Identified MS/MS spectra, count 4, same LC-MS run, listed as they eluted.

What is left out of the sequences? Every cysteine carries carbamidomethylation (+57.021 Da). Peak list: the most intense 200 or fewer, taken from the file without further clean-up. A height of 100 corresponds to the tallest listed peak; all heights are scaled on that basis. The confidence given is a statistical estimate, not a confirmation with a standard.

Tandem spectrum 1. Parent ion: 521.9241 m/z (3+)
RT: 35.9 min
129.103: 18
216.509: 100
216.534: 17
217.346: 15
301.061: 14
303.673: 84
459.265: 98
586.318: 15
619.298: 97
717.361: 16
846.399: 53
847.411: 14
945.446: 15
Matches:
- KAISEGMEVCGINR | 90%
Precursor error: -2.6 ppm
Protein match: ATP-dependent 6-phosphofructokinase (pfkA, Q8DTX6)
Labelled peaks: 459.265 is y4 | 619.298 is y5 | 586.318 is b6 | 717.361 is b7 | 846.399 is b8

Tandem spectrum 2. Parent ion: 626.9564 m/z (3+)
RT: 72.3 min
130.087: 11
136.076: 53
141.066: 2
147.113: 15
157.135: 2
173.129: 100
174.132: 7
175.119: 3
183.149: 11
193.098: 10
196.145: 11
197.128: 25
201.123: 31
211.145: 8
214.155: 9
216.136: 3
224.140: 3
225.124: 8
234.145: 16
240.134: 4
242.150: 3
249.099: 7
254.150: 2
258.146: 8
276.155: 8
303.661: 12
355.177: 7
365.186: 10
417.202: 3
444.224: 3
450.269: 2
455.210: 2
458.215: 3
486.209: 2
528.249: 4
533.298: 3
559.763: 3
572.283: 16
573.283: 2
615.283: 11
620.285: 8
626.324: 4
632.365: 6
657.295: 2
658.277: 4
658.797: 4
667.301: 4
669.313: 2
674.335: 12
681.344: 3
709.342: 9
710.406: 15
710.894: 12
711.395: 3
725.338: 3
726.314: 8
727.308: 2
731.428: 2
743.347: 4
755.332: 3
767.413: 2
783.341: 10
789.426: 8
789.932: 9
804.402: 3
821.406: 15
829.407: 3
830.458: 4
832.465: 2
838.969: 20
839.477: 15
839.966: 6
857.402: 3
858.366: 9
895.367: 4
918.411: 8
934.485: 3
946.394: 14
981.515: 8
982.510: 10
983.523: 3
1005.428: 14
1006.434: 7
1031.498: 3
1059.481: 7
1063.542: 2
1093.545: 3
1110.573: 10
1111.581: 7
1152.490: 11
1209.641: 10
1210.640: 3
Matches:
- QLGYQHFFDQSYMSK | 99%
Precursor error: +3.6 ppm
Protein match: LTA synthase family protein (IGS65_004215, A0AAX1K4M8)
Labelled peaks: 147.113 is y1 | 234.145 is y2 | 365.186 is y3 | 528.249 is y4 | 615.283 is y5 | 743.347 is y6 | 858.366 is y7 | 1005.428 is y8 | 1152.490 is y9 | 242.150 is b2 | 130.087 is y1-17 | 216.136 is y2-18 | 725.338 is y6-18 | 726.314 is y6-17 | 224.140 is b2-18 | 225.124 is b2-17 | 444.224 is b4-18 | 572.283 is b5-18 | 709.342 is b6-18 | 355.177 is b6-18^2 | 857.402 is b7-17 | 559.763 is b9-18^2 | 667.301 is b11-18^2 | 214.155 is a2 | 486.209 is internal GYQH | 136.076 is imm. Y | 573.283 is b5-18 iso1 | 1006.434 is y8 iso1
Probably co-isolated: RYENGYYLFGQQWR (3+, m/z 627.30): 175.119 is y1 | 674.335 is y5 | 783.341 is b6 | 821.406 is y6 | 934.485 is y7

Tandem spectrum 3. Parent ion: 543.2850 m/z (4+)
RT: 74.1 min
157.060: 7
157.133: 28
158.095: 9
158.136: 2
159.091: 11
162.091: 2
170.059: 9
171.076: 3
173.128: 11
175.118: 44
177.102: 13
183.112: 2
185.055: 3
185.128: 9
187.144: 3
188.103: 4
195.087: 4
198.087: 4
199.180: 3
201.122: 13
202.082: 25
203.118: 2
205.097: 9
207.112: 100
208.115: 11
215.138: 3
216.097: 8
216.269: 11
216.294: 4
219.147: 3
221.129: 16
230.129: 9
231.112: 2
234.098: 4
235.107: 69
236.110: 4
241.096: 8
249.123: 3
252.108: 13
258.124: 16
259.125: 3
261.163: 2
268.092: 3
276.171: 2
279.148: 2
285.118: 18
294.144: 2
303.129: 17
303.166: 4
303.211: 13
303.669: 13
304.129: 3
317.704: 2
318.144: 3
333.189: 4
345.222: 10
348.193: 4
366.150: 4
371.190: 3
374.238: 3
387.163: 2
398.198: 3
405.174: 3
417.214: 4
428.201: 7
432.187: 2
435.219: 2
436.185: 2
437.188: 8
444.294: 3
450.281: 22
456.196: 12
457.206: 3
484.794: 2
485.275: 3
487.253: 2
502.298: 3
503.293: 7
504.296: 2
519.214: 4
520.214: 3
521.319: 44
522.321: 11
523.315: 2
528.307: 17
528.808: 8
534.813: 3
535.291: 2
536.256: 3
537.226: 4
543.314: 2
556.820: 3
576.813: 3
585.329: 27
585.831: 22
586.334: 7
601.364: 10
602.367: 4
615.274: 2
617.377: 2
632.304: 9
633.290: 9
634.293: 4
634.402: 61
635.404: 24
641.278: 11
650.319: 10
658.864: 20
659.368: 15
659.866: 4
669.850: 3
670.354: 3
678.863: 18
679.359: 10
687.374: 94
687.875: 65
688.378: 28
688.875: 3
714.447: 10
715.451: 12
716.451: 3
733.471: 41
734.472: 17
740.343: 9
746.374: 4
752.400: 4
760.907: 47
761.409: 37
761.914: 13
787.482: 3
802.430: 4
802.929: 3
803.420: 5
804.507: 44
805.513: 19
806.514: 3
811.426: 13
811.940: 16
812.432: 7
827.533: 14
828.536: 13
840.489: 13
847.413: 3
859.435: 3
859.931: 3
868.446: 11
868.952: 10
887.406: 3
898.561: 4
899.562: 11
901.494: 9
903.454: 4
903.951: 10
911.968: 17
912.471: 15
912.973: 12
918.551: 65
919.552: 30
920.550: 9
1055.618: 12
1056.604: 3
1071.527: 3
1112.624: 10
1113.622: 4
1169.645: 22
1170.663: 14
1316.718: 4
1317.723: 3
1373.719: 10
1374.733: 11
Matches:
- YAISNTFGFGGHNAVLAFKR | 99%
Precursor error: -0.5 ppm
Protein match: 3-oxoacyl-[acyl-carrier-protein] synthase 2 (fabF, A0AAX1K2D4)
Labelled peaks: 175.118 is y1 | 303.211 is y2 | 450.281 is y3 | 521.319 is y4 | 261.163 is y4^2 | 634.402 is y5 | 317.704 is y5^2 | 733.471 is y6 | 804.507 is y7 | 918.551 is y8 | 1055.618 is y9 | 528.307 is y9^2 | 1112.624 is y10 | 556.820 is y10^2 | 1169.645 is y11 | 585.329 is y11^2 | 1316.718 is y12 | 658.864 is y12^2 | 687.374 is y13^2 | 760.907 is y14^2 | 811.426 is y15^2 | 868.446 is y16^2 | 911.968 is y17^2 | 235.107 is b2 | 348.193 is b3 | 435.219 is b4 | 650.319 is b6 | 158.095 is y1-17 | 617.377 is y5-17 | 787.482 is y7-17 | 576.813 is y11-17^2 | 678.863 is y13-17^2 | 752.400 is y14-17^2 | 802.430 is y15-18^2 | 903.454 is y17-17^2 | 417.214 is b4-18 | 632.304 is b6-18 | 633.290 is b6-17 | 207.112 is a2 | 157.133 is internal AI-28 | 173.128 is internal IS-28 | 177.102 is internal FG-28 | 183.112 is internal IS-18 | 185.128 is internal AI | 188.103 is internal NT-28 | 195.087 is internal GH | 198.087 is internal NT-18 | 201.122 is internal IS | 202.082 is internal SN | 205.097 is internal FG | 216.097 is internal NT | 221.129 is internal TF-28 | 231.112 is internal TF-18 | 249.123 is internal TF | 252.108 is internal HN | 276.171 is internal FK | 285.118 is internal SNT-18 | 303.129 is internal SNT | 366.150 is internal GGHN | 158.136 is internal AI-28 iso1 | 208.115 is a2 iso1 | 236.110 is b2 iso1 | 522.321 is y4 iso1 | 528.808 is y9^2 iso1 | 585.831 is y11^2 iso1 | 586.334 is y11^2 iso2 | 634.293 is b6-17 iso1 | 635.404 is y5 iso1 | 659.368 is y12^2 iso1 | 659.866 is y12^2 iso2 | 687.875 is y13^2 iso1 | 688.378 is y13^2 iso2 | 688.875 is y13^2 iso3 | 734.472 is y6 iso1 | 761.409 is y14^2 iso1 | 761.914 is y14^2 iso2 | 802.929 is y15-18^2 iso1 | 805.513 is y7 iso1 | 806.514 is y7 iso2 | 868.952 is y16^2 iso1 | 912.471 is y17^2 iso1 | 912.973 is y17^2 iso2 | 919.552 is y8 iso1 | 920.550 is y8 iso2 | 1113.622 is y10 iso1 | 1317.723 is y12 iso1

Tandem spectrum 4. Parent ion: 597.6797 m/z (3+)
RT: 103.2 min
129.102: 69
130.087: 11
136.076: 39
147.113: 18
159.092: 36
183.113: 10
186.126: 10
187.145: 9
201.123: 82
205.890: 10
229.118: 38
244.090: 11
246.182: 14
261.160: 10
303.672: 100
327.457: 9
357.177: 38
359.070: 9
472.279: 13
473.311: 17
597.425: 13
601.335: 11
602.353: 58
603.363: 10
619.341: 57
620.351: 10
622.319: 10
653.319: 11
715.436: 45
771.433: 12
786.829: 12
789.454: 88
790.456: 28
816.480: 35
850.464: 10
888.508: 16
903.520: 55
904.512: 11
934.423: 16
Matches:
- KTELFIGVSTLENLVK | 99%
Precursor error: -0.9 ppm
Protein match: DegV family protein (IGS65_005035, A0AAX1JZH6)
Labelled peaks: 147.113 is y1 | 246.182 is y2 | 473.311 is y4 | 602.353 is y5 | 715.436 is y6 | 816.480 is y7 | 903.520 is y8 | 472.279 is b4 | 619.341 is b5 | 789.454 is b7 | 888.508 is b8 | 129.102 is y1-18 | 130.087 is y1-17 | 601.335 is b5-18 | 771.433 is b7-18 | 261.160 is internal LF | 357.177 is internal LEN | 790.456 is b7 iso1

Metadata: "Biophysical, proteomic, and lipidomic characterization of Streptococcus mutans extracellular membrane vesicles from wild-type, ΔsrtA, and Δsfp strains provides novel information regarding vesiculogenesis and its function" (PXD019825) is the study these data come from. The biological source of the sample is Streptococcus mutans serotype C. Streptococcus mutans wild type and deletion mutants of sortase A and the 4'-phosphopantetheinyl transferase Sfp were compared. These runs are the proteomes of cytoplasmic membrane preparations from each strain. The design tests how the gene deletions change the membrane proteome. Digestion enzyme: trypsin. MS used: Q Exactive HF.